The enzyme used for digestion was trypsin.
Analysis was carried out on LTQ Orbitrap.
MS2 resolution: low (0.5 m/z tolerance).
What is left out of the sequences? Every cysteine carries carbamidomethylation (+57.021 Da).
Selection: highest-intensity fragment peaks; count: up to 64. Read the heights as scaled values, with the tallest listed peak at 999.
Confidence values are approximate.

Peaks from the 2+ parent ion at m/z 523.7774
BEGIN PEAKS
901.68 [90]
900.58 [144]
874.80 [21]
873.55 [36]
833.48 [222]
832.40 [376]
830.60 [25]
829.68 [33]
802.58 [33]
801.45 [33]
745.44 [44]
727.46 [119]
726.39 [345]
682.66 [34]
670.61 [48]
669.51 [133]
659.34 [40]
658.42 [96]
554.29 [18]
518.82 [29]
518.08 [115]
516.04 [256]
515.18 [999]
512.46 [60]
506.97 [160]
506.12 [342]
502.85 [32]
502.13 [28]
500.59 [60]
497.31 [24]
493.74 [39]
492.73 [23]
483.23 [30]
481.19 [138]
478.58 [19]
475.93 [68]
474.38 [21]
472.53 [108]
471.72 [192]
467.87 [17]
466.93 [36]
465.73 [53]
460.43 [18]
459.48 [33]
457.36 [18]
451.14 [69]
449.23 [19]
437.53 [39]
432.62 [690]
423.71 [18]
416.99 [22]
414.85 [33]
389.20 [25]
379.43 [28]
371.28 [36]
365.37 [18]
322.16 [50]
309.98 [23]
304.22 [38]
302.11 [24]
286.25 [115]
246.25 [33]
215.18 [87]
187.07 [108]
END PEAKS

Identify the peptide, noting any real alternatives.
TLSSPSLDAR [95%]

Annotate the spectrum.
ion	m/z
prec-H2O++	515.18
y8	832.40
y8 isotope	833.48
a2	187.07
y6	658.42
b2	215.18
y7	745.44
y6 isotope	659.34
b4-H2O	371.28
b8	801.45
y2	246.25
b4	389.20
b3	302.11
y4	474.38

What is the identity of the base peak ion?
The ion observed at m/z 515.18 is prec-H2O++. It represents the whole peptide after loss of water.

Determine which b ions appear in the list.
b2, b3, b4 and b8.